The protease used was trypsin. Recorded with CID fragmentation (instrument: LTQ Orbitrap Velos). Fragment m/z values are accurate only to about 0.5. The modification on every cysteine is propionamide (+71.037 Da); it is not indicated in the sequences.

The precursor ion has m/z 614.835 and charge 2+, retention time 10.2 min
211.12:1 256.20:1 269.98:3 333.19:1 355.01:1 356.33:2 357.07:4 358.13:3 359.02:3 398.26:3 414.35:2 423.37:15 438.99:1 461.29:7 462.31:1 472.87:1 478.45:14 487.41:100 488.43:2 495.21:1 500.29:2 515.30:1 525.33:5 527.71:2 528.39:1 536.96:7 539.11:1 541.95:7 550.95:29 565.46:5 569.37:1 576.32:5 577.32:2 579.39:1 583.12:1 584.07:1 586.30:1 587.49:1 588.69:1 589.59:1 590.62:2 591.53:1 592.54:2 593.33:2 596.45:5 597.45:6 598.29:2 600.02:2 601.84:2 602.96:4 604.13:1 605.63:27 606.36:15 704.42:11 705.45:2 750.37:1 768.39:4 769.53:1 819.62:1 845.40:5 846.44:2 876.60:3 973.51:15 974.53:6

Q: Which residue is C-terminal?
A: K = lysine.

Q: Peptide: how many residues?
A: 12 amino acid residues.

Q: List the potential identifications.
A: VGVPGDKDASRK (prob. 0.99)

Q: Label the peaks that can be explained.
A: 487.41: y9 2+, 605.63: parent-H2O 2+, 973.51: y9, 478.45: y9-H2O 2+, 704.42: y6, 536.96: y10 2+, 461.29: y4, 974.53: y9 isotope, 576.32: y5, 565.46: y11 2+, 525.33: b6, 768.39: b8, 876.60: y8, 577.32: y5 isotope, 705.45: y6 isotope, 462.31: y4 isotope, 769.53: b8 isotope

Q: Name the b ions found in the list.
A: b6 and b8.